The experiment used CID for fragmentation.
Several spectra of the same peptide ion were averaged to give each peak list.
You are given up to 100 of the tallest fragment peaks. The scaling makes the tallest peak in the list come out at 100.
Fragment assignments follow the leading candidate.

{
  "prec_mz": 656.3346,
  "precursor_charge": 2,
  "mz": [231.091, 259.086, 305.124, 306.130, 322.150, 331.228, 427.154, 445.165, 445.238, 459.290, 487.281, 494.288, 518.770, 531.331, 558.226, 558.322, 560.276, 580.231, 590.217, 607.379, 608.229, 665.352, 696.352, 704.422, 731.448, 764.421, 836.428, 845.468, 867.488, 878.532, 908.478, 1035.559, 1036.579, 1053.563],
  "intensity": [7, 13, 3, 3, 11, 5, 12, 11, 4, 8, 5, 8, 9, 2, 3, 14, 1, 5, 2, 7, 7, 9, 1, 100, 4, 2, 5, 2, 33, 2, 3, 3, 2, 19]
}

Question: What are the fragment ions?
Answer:
331.228 y3
494.288 y4
607.379 y5
704.422 y6
867.488 y7
1053.563 y8
259.086 b2
445.165 b3
608.229 b4
518.770 y8-NH3²⁺
427.154 b3-H2O
590.217 b4-H2O
231.091 a2
580.231 a4
487.281 int(PLYL)
558.322 int(PLYLA)
560.276 int(WYPL)

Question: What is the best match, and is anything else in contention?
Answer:
1. EEWYPLYLAK [99%]

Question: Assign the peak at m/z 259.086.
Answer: m/z 259.086 is assigned as b2, that is, the first 2 residues (EE), charge 1+.

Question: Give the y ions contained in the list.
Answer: y3, y4, y5, y6, y7 and y8.